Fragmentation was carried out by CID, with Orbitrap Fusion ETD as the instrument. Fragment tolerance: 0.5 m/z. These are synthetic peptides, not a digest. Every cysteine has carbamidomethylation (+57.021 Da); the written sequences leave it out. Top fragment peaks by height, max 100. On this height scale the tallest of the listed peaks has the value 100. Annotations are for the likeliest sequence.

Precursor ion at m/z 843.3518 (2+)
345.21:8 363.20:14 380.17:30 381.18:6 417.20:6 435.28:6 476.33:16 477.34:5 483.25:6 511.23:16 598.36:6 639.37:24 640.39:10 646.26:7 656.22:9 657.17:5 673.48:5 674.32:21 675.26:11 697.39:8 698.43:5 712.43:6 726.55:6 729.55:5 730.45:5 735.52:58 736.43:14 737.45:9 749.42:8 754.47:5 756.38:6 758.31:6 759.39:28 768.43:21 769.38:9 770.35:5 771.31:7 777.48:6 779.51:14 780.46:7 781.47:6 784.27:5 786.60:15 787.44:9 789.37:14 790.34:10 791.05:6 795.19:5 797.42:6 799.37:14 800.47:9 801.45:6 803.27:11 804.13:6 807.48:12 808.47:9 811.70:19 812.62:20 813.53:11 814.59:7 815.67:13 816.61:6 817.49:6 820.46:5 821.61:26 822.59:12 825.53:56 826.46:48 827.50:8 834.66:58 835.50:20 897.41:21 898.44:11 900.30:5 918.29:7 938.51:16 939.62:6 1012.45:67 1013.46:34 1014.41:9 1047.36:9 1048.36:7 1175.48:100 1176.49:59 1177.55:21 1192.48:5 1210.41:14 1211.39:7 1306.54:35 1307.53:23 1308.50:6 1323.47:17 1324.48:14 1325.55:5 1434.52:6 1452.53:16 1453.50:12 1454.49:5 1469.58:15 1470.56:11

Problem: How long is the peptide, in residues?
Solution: Length: 13 residues.

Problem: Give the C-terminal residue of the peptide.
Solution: K (lysine).

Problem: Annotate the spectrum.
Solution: 363.20 is y3 | 476.33 is y4 | 639.37 is y5 | 768.43 is y6 | 897.41 is y7 | 1012.45 is y8 | 1175.48 is y9 | 1306.54 is y10 | 1469.58 is y11 | 735.52 is y11²⁺ | 380.17 is b3 | 511.23 is b4 | 674.32 is b5 | 789.37 is b6 | 918.29 is b7 | 1047.36 is b8 | 1210.41 is b9 | 1323.47 is b10 | 1452.53 is b11 | 345.21 is y3-H2O | 656.22 is b5-H2O | 771.31 is b6-H2O | 900.30 is b7-H2O | 1192.48 is b9-H2O | 1434.52 is b11-H2O | 483.25 is a4 | 646.26 is a5 | 834.66 is precursor-H2O²⁺ | 381.18 is b3 M+1 | 477.34 is y4 M+1 | 640.39 is y5 M+1 | 657.17 is b5-H2O M+1 | 675.26 is b5 M+1 | 769.38 is y6 M+1 | 898.44 is y7 M+1 | 1013.46 is y8 M+1 | 1048.36 is b8 M+1 | 1176.49 is y9 M+1 | 1211.39 is b9 M+1 | 1307.53 is y10 M+1 | 1324.48 is b10 M+1 | 1453.50 is b11 M+1 | 1470.56 is y11 M+1

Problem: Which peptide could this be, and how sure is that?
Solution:
#1 TDYMYDEEYLESK [99%]